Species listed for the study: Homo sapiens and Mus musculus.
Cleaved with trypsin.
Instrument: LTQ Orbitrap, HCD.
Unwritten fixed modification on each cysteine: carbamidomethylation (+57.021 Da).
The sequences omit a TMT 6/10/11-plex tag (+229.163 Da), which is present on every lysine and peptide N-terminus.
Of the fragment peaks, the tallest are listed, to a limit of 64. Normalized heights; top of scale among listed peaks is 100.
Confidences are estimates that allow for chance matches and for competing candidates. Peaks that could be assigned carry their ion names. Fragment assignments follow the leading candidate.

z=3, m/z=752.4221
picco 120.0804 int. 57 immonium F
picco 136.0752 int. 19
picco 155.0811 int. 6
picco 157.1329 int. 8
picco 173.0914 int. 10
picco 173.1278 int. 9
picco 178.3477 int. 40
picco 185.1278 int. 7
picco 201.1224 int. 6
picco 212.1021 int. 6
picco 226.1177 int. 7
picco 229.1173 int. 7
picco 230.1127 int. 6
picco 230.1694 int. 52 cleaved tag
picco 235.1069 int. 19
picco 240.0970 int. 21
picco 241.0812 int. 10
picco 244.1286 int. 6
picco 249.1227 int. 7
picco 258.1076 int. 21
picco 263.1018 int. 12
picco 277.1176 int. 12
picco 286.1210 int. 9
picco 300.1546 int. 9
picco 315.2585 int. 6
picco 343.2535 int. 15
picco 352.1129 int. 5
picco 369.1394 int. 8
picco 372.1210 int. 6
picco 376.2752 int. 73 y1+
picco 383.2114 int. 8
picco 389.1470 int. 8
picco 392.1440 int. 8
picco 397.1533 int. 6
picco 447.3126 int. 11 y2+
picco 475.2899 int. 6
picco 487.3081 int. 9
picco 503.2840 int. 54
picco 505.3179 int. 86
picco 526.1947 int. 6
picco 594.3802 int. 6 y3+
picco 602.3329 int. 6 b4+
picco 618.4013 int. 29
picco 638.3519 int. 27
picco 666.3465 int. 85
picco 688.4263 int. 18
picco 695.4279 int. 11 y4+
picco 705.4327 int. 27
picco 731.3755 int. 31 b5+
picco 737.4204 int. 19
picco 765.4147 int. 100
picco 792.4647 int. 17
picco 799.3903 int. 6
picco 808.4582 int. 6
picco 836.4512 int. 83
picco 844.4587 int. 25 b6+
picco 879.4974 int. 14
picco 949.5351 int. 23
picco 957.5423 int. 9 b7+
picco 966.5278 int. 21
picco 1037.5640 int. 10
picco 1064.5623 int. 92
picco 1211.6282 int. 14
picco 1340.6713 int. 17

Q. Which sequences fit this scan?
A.
1) ETAAEILFDEVLTFAK	0.99
Likely also present: LCYVALDFEQEMATAASSSSLEK, 4+, precursor 752.88. Ions: b2+ 503.2840, y2+ 505.3179, y3+ 618.4013, b3+ 666.3465, y4+ 705.4327, b4+ 765.4147, y5+ 792.4647, b5+ 836.4512, y6+ 879.4974, b6+ 949.5351, y7+ 966.5278, y8+ 1037.5640, b7+ 1064.5623, b8+ 1211.6282, b9+ 1340.6713